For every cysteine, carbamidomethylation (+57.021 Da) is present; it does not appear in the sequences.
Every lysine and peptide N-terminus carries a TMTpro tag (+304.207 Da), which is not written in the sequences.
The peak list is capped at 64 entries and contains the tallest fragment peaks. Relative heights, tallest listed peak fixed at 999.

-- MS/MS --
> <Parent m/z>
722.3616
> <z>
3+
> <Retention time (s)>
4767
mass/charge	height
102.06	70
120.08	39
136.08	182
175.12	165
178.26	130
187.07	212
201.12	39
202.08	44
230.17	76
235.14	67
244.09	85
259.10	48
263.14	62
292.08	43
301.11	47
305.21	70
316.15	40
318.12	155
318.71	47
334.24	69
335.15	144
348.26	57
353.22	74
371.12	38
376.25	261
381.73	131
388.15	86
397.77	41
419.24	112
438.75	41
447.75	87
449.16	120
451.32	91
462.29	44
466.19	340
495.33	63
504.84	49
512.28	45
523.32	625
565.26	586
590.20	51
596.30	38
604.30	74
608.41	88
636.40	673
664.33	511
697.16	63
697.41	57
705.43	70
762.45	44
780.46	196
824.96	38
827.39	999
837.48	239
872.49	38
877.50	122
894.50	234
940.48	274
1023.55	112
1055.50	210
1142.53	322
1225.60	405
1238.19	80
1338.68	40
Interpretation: AFISGGGESDIYVVMCR
Probability correct: 0.99
Molecular formula: C88[13C]7H150N22[15N]2O29S2
Matched intensity: 82%
Protein: Isobutyryl-CoA dehydrogenase, mitochondrial (Acad8, Q9D7B6)
Location: 188-204
Organism: Mus musculus
Measured neutral mass: 2164.063 Da
Annotation:
| m/z | ion |
|---|---|
| 102.06 | imm E |
| 120.08 | imm F |
| 136.08 | imm Y |
| 175.12 | y1 |
| 187.07 | internal GE |
| 201.12 | internal IS |
| 202.08 | internal SGG |
| 235.14 | internal YV-CO |
| 244.09 | internal GGE |
| 259.10 | internal SGGG |
| 263.14 | internal YV |
| 292.08 | internal MC |
| 301.11 | internal GGGE |
| 305.21 | intact tag |
| 316.15 | internal SDI |
| 318.12 | y2-NH3 |
| 335.15 | y2 |
| 348.26 | a1 |
| 376.25 | b1 |
| 449.16 | y3-NH3 |
| 466.19 | y3 |
| 495.33 | a2 |
| 523.32 | b2 |
| 565.26 | y4 |
| 608.41 | a3 |
| 636.40 | b3 |
| 664.33 | y5 |
| 705.43 | b4-H2O |
| 762.45 | b5-H2O |
| 780.46 | b5 |
| 827.39 | y6 |
| 837.48 | b6 |
| 894.50 | b7 |
| 940.48 | y7 |
| 1023.55 | b8 |
| 1055.50 | y8 |
| 1142.53 | y9 |
| 1225.60 | b10 |
| 1338.68 | b11 |

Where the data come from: Derived from Mus musculus. Recorded for this sample: material: heart. Proteolysis was carried out with trypsin. Instrument used: Orbitrap Fusion Lumos. Fragmentation used: HCD.